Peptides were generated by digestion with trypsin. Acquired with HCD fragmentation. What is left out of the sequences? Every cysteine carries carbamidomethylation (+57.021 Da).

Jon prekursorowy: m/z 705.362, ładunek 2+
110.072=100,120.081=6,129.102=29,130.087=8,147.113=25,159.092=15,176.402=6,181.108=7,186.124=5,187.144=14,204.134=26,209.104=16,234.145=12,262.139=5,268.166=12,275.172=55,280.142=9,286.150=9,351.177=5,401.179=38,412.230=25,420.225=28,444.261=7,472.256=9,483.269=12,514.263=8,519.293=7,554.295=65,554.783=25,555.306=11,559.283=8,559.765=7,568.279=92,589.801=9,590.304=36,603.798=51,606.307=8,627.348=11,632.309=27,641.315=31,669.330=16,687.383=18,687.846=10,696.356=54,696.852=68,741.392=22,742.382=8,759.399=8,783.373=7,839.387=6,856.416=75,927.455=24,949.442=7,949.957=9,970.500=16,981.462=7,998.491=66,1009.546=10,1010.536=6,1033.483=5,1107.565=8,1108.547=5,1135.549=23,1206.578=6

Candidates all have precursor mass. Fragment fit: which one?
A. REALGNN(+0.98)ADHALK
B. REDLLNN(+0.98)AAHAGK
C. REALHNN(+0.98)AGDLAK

It's B: REDLLNN(+0.98)AAHAGK.

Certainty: 99%
Peak assignments:
m/z 110.072: imm(H)
m/z 129.102: y1-H2O
m/z 130.087: y1-NH3
m/z 147.113: y1
m/z 181.108: int(AH-CO)
m/z 186.124: y2-H2O
m/z 204.134: y2
m/z 209.104: int(AH)
m/z 275.172: y3
m/z 280.142: int(AAH)
m/z 286.150: b2
m/z 351.177: int(AAHA)
m/z 401.179: b3
m/z 412.230: y4
m/z 483.269: y5
m/z 514.263: b4
m/z 559.765: b10-NH3^2
m/z 568.279: b10^2
m/z 603.798: b11^2
m/z 627.348: b5
m/z 632.309: b12^2
m/z 669.330: y7
m/z 696.356: parent-H2O^2
m/z 696.852: parent-NH3^2
m/z 741.392: b6
m/z 783.373: y8
m/z 839.387: b7-NH3
m/z 856.416: b7
m/z 927.455: b8
m/z 970.500: a9
m/z 981.462: b9-NH3
m/z 998.491: b9
m/z 1009.546: y10
m/z 1135.549: b10
m/z 1206.578: b11